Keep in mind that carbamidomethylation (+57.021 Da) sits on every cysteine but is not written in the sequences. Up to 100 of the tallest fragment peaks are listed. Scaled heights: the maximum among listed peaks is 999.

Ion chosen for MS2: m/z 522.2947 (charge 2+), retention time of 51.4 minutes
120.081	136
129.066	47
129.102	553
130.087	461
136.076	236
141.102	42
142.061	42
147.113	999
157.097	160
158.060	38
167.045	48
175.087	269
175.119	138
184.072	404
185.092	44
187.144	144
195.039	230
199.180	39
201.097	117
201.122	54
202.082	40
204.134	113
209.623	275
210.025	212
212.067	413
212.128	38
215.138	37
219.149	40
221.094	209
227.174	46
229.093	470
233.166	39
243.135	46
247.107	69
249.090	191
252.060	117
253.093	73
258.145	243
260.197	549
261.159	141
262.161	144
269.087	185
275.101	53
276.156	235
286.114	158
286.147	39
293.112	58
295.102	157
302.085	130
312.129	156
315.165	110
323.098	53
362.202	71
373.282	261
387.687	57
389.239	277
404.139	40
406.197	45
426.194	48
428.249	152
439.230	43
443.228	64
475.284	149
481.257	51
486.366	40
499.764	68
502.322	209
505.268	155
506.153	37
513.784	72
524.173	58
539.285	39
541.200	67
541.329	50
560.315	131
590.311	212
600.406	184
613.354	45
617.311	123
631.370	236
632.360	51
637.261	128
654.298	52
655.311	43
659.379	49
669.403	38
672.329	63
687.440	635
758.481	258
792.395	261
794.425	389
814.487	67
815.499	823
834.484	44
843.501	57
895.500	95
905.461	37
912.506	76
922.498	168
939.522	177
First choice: NNGASNILIK, 0.99
Molecular formula: C44H78N14O15
Calculated mass: 1042.5771 Da
Precursor mass error: -2.2 ppm
Matched intensity: 42%
Cleavages seen: 8 of 9
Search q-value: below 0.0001
Residues whose order the peaks leave open: none
Fragment assignments:
129.102 → y1-H2O+
130.087 → y1-NH3+
147.113 → y1+
201.097 → a2+
212.067 → b2-NH3+
229.093 → b2+
260.197 → y2+
269.087 → b3-NH3+
286.114 → b3+
315.165 → int(SNI)
373.282 → y3+
428.249 → int(SNIL)
486.366 → y4+
513.784 → p-NH3++
541.200 → b6-NH3+
600.406 → y5+
687.440 → y6+
758.481 → y7+
815.499 → y8+
912.506 → y9-NH3+

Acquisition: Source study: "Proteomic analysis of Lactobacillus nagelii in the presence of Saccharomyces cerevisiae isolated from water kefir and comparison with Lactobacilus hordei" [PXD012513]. Sample conditions: organism: Liquorilactobacillus hordei; strain: TMW 1.1822; material: whole culture cells; treatment: none (single culture); time: 10 hour; medium: water kefir medium. Proteins were proteolysed with trypsin. Acquisition: HCD on Q Exactive HF.